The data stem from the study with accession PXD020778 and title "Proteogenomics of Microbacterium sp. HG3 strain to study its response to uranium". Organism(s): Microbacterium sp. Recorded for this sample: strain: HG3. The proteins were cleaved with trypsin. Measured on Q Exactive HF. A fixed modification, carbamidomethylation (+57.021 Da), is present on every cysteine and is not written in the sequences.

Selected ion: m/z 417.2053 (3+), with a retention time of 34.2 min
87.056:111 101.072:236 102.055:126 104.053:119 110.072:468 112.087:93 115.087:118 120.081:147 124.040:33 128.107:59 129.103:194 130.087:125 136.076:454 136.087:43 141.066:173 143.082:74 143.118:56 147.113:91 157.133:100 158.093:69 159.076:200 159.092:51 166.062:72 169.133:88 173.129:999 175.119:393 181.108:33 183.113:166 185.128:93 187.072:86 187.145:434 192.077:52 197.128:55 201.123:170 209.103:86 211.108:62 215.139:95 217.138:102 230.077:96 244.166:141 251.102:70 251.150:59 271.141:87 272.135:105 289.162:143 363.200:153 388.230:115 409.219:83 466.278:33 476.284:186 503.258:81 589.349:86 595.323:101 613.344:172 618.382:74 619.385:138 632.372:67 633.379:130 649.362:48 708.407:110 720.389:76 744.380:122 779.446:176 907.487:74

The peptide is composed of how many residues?
Length: 10 residues.

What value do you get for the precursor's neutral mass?
With 1.00728 as the proton mass, (m/z − 1.00728) × 3 = 1248.594 Da.

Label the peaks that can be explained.
| m/z | ion |
|---|---|
| 175.119 | y1 +R |
| 363.200 | y3 +ST |
| 476.284 | y4 +L |
| 613.344 | y5 +H |
| 744.380 | y6 +M |
| 158.093 | y1-NH3 |
| 211.108 | b2-NH3 |
| 87.056 | immonium N |
| 104.053 | immonium M |
| 110.072 | immonium H |
| 112.087 | immonium R-NH3 |
| 136.076 | immonium Y |

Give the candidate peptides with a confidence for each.
LNDYMHLSTR, 0.99
Apparently also in the isolation window: SLAAQAIEKYR [z=3] - b2 201.123, y3 466.278, y4 595.323, y5 708.407, y6 779.446